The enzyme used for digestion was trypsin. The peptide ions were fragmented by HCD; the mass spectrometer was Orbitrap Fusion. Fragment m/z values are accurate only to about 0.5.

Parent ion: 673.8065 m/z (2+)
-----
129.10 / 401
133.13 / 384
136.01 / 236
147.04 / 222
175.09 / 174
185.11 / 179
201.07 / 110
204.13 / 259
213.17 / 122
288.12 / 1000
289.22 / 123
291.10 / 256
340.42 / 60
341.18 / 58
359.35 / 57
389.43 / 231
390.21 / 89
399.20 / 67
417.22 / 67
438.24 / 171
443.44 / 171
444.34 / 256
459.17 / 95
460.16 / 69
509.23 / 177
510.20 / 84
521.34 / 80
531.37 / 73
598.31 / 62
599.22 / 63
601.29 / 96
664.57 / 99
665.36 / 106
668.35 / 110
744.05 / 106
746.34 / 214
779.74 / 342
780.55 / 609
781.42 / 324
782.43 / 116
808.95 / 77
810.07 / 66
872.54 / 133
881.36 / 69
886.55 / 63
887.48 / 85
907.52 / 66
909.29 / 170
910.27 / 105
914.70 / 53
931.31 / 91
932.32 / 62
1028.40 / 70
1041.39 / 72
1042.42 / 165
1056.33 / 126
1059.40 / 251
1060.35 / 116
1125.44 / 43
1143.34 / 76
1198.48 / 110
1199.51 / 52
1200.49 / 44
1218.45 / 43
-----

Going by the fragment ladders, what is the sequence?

The precursor ion (m/z 673.8065, charge 2+) has a neutral mass of 1345.598 Da.

The y ions, taken from the C-terminus, build up from water plus a proton (19.018):
y2 204.13: +185.11 = a gap, perhaps A + N, or G + K/Q
y3 291.10: +86.97 = S
y4 438.24: +147.14 = F
y5 601.29: +163.05 = Y
y 931.31: +330.02 = a gap, not read here
y 1059.40: +128.09 = K/Q
Step from the last y ion to MH+: 287.21 = a gap, perhaps M + R, or T + W

b ladder, read from the N-terminal end, beginning with a proton (1.007):
b 175.09: +174.08 = a gap, perhaps A + C, or S + S
b 288.12: +113.03 = L/I
b 746.34: +458.22 = a gap, not read here
b 909.29: +162.95 = Y
b 1056.33: +147.04 = F
b 1143.34: +87.01 = S
b 1200.49: +57.15 = G
End of the b ladder to MH+ - H2O: 128.11 = K/Q

So far the sequence reads [174.08]L(K/Q)[330.02]YFSG(K/Q), with masses in place of the unread parts. I and L are not distinguished.

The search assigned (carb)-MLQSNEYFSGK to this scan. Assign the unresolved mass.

- (carb)-M: calculated 174.046, observed 174.08
- SNE: calculated 330.118, observed 330.02
Whole peptide: calculated 1345.597 Da, measured 1345.598.

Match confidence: probable
Peaks accounted for:
129.10  y1-H2O
136.01  immonium Y
147.04  y1 or a1
175.09  b1
204.13  y2
288.12  b2
291.10  y3
399.20  b3-NH3
438.24  y4
521.34  y9-H2O++
599.22  b5-H2O
601.29  y5
664.57  precursor-H2O++
746.34  b6
881.36  a7
909.29  b7
910.27  b7 isotope
931.31  y8
932.32  y8 isotope
1028.40  a8
1041.39  y9-H2O
1042.42  y9-NH3
1056.33  b8
1059.40  y9
1060.35  y9 isotope
1125.44  b9-H2O
1143.34  b9
1200.49  b10